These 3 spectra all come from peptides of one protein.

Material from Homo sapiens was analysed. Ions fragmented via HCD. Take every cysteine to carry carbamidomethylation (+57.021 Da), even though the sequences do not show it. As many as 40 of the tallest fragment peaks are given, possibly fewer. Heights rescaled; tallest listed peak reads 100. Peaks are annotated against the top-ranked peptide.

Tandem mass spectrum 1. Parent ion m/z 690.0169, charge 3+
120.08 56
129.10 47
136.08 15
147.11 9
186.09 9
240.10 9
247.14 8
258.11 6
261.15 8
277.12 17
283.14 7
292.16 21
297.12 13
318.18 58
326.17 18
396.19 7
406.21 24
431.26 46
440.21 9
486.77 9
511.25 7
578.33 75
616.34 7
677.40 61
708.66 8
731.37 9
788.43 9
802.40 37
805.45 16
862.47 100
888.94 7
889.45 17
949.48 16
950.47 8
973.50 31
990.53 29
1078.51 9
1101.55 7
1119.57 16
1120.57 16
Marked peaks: 147.11: y1 +K | 261.15: y2 +N | 318.18: y3 +G | 431.26: y4 +L | 578.33: y5 +F | 677.40: y6 +V | 805.45: y7 +Q | 862.47: y8 +G | 990.53: y9 +Q | 1119.57: y10 +E | 888.94: y16(2+) | 292.16: b2 +YK | 406.21: b3 +N | 616.34: b5 +PL | 731.37: b6 +D | 802.40: b7 +A | 949.48: b8 +F | 1078.51: b9 +E | 129.10: y1-18 | 788.43: y7-17 | 973.50: y9-17 | 186.09: internal QG | 240.10: internal EQ-18 | 247.14: internal VF | 258.11: internal EQ | 277.12: internal FE | 326.17: internal PLD | 440.21: internal NPLD | 120.08: imm. F | 136.08: imm. Y | 1120.57: y10 13C
Proposed sequence: YKNPLDAFEQGQVFLGNK (confidence 99%)

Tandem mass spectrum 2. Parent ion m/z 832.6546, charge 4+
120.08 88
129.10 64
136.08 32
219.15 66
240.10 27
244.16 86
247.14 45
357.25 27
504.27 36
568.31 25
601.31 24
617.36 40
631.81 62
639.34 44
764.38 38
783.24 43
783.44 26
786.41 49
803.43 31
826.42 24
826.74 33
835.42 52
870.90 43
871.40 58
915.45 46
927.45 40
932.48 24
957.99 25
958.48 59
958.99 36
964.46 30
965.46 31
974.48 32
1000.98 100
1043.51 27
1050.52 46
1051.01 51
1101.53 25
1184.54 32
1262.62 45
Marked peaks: 244.16: y2 +PK | 357.25: y3 +L | 601.31: y5 +ED | 764.38: y6 +Y | 835.42: y7 +A | 964.46: y8 +E | 1184.54: y10 +GY | 870.90: y15(2+) | 927.45: y16(2+) +L | 1000.98: y17(2+) +F | 1050.52: y18(2+) +V | 568.31: b5 | 639.34: b6 +A | 786.41: b7 +F | 915.45: b8 +E | 1043.51: b9 +Q | 129.10: y1-18 | 1262.62: y22-18(2+) | 219.15: internal VF-28 | 247.14: internal VF | 120.08: imm. F | 136.08: imm. Y | 871.40: y15(2+) 13C | 965.46: y8 13C
Proposed sequence: KNPLDAFEQGQVFLGNKEQGYEAYEDLPK (confidence 99%)

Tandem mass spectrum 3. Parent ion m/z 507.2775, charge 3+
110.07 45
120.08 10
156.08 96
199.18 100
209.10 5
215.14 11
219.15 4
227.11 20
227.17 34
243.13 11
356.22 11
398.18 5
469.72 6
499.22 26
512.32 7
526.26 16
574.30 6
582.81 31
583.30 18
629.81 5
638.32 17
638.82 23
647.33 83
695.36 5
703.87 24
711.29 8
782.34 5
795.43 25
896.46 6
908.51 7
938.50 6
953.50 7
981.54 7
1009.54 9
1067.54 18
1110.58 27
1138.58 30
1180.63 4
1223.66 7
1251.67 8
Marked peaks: 156.08: y1 +H | 227.11: y2 +A | 398.18: y4 +GN | 499.22: y5 +T | 782.34: y8 +APD | 469.72: y9(2+) +R | 526.26: y10(2+) +L | 582.81: y11(2+) +L | 647.33: y12(2+) +E | 703.87: y13(2+) +L | 227.17: b2 +LL | 356.22: b3 +E | 209.10: y2-18 | 574.30: y11-17(2+) | 638.32: y12-18(2+) | 638.82: y12-17(2+) | 695.36: y13-17(2+) | 199.18: a2 | 215.14: internal LE-28 | 243.13: internal LE | 512.32: internal ELLR | 110.07: imm. H
Proposed sequence: LLELLRAPDTGNAH (confidence 99%)

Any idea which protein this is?
Arf-GAP with dual PH domain-containing protein 2 (ADAP2, Q9NPF8).

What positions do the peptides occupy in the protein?
LLELLRAPDTGNAH (11-24), YKNPLDAFEQGQVFLGNK (290-307), KNPLDAFEQGQVFLGNKEQGYEAYEDLPK (291-319).

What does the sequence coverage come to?
Covered: 44 of 381 residues = 12%.